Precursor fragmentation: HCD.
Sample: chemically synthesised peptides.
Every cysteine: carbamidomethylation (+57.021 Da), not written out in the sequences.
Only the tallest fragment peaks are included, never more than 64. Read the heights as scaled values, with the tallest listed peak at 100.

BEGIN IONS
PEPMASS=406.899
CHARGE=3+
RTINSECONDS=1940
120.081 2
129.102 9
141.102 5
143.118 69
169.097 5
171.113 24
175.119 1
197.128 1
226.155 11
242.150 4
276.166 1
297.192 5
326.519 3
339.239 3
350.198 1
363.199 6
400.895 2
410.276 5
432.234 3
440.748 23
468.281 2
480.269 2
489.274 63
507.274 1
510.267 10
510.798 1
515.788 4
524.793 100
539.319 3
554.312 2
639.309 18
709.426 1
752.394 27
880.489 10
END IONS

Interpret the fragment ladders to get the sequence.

Charge 3+ and m/z 406.899 put the neutral mass of the precursor at 1217.675 Da.

y series from the C-terminal end, starting value H2O + H+ (19.018):
y1 175.119: +156.101 = R
y2 276.166: +101.047 = T
y3 363.199: +87.033 = S
y4 510.267: +147.068 = F
y5 639.309: +129.042 = E
y6 752.394: +113.085 = L/I
y7 880.489: +128.095 = K
From the last y ion to the whole peptide (MH+): 338.19 = a stretch that the mass alone does not identify

The b series goes from the N-terminus, and its starting value is a proton (1.007):
b2 171.113: +170.106 = possibly A + V, or G + L/I
b3 242.150: +71.037 = A
b 709.426: +467.276 = a stretch that the mass alone does not identify

From b 242.150, y 880.489 and the neutral mass: 97.05 = P

Combined: [gap 170.106]APKLEFSTR. These steps give only the mass of each gap. L stands for leucine or isoleucine, which have the same mass.

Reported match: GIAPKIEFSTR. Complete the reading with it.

170.106 Da is GI, whose residues add up to 170.106.
The whole peptide comes to 1217.677 Da, against 1217.675 measured.

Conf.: 0.99
Assignments: 120.081 is imm(F); 141.102 is internal AP-28; 143.118 is a2; 169.097 is internal AP; 171.113 is b2; 175.119 is y1; 226.155 is internal PK; 242.150 is b3; 276.166 is y2; 297.192 is internal APK; 326.519 is y8^3+; 339.239 is internal PKI; 350.198 is y9^3+; 363.199 is y3; 400.895 is parent-18^3+; 410.276 is internal IAPK; 432.234 is y7-17^2+; 440.748 is y7^2+; 468.281 is internal PKIE; 480.269 is y8-18^2+; 489.274 is y8^2+; 510.267 is y4; 515.788 is y9-18^2+; 524.793 is y9^2+; 639.309 is y5; 709.426 is b7; 752.394 is y6; 880.489 is y7